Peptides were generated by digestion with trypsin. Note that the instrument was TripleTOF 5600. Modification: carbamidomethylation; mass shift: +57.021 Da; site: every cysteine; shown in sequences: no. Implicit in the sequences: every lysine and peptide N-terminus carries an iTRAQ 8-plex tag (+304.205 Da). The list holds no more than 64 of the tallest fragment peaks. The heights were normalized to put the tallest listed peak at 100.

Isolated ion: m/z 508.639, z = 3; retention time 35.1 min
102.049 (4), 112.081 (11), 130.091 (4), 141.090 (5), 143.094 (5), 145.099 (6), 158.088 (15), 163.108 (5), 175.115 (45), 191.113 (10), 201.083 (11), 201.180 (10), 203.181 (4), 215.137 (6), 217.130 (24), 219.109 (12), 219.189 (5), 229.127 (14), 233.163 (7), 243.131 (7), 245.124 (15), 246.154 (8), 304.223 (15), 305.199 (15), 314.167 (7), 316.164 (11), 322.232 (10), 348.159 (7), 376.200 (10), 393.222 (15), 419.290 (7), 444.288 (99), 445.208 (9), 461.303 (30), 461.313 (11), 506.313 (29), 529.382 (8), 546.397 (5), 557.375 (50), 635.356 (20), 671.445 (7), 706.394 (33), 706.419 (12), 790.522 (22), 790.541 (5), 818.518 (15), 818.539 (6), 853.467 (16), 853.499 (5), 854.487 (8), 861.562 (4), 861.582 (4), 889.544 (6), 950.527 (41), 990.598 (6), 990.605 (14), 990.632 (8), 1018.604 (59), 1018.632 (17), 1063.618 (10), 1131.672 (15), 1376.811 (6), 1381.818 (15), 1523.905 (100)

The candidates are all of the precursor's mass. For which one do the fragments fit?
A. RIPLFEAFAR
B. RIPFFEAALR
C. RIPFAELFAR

The answer is RIPFAELFAR, option C. b and y ion matches: 7 for A, 6 for B and 13 for C.

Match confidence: very high
Identified fragments:
- y2-NH3, 229.13
- y2, 246.15
- int. PFA, 316.16
- y3-NH3, 376.20
- y3, 393.22
- int. PFAE, 445.21
- b1, 461.31
- y4, 506.31
- a2, 546.40
- b2-NH3, 557.38
- y5, 635.36
- b3, 671.45
- y6, 706.39
- a4, 790.52
- b4, 818.52
- y7, 853.47
- a5, 861.56
- b5, 889.54
- y8, 950.53
- a6, 990.61
- b6, 1018.60
- b7, 1131.67
- parent, 1523.91